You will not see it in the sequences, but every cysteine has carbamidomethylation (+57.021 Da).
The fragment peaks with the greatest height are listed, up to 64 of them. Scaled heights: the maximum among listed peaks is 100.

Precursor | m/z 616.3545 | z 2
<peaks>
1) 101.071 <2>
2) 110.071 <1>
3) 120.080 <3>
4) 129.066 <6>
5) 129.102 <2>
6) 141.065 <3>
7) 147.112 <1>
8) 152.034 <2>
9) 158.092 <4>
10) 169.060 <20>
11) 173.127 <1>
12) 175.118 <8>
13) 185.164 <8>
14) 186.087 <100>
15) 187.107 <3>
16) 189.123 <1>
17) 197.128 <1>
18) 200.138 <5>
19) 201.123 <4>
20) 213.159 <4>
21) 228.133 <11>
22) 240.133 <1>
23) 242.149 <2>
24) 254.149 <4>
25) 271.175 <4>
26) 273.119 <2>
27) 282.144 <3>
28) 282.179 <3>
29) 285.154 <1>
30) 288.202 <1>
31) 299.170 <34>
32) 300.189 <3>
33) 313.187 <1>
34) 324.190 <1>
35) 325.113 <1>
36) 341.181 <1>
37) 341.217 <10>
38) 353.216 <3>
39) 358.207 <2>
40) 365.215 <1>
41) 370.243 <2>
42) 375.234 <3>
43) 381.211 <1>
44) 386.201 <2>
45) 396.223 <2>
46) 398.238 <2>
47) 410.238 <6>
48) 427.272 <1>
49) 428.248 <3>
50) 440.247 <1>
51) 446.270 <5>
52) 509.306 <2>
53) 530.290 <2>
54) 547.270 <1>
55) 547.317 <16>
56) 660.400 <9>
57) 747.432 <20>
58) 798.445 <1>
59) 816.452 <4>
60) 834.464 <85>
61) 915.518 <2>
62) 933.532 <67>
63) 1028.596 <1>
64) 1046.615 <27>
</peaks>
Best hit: GNILSSLTASLR
How sure: 99%
Modifications: none
Monoisotopic mass: 1230.6932 Da
Mass error: +1.0 ppm
Bonds covered: 9 of 11
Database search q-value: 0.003
From protein: Titin homolog (LOC116294036, A0A6P8HXU4)
Location: 233-244
Measured neutral mass: 1230.694 Da
Residues whose order the peaks leave open: G1-I3
Explained peaks:
y8+: 834.46
y7+: 747.43
y5+: 547.32
int(NIL): 341.22
y6+: 660.40
y1+: 175.12
y4+: 446.27
y2-NH3+: 271.18
y1-NH3+: 158.09
y8-H2O+: 816.45
y3+: 375.23
int(NILS): 428.25
b4+: 398.24
y5-NH3+: 530.29
a4+: 370.24
y3-NH3+: 358.21
b3+: 285.15
y7-H2O++: 365.22
y2+: 288.20
b4-NH3+: 381.21

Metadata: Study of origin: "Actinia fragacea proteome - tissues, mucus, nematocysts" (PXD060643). Species: Actinia fragacea. Sample details: extract: SDT buffer protein extract, trypsin digest. Digestion: trypsin. The instrument was Q Exactive HF.